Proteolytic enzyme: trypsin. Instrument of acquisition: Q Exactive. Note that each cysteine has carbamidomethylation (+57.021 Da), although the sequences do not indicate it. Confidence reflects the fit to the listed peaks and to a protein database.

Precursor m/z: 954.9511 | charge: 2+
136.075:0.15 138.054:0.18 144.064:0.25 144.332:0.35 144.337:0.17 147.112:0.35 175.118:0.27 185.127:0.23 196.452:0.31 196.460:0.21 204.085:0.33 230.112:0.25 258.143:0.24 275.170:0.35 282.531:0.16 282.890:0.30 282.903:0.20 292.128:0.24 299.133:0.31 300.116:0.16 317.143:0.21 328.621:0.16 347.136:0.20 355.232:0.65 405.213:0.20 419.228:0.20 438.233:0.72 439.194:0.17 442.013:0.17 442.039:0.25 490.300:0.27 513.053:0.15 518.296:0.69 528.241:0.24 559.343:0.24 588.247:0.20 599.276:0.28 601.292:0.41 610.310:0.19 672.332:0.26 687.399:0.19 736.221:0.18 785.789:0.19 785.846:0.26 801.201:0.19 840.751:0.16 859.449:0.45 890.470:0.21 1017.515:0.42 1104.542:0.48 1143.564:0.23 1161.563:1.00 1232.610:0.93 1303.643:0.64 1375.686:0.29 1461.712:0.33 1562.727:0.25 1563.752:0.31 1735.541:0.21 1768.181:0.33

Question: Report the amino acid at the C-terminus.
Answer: Lysine, K.

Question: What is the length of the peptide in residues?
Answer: 20 residues.

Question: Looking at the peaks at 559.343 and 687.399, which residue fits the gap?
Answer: gap=128.056; residue=glutamine (Q); residue mass=128.059

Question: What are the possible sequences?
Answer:
* MSQTSAAAGSGTGDQGEILK [0.99]

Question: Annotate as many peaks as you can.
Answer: 147.112 y1; 230.112 int SAA; 299.133 int SQT-18; 317.143 int SQT; 347.136 b3; 559.343 y5; 588.247 b6-18; 687.399 y6; 859.449 y8; 1017.515 y10; 1104.542 y11; 1143.564 y12-18; 1161.563 y12; 1232.610 y13; 1303.643 y14; 1461.712 y16

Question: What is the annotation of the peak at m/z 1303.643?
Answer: Identity of m/z 1303.643: y14 - the last 14 residues (AAGSGTGDQGEILK), charge 1+.

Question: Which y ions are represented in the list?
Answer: y1, y5, y6, y8, y10, y11, y12, y13, y14 and y16.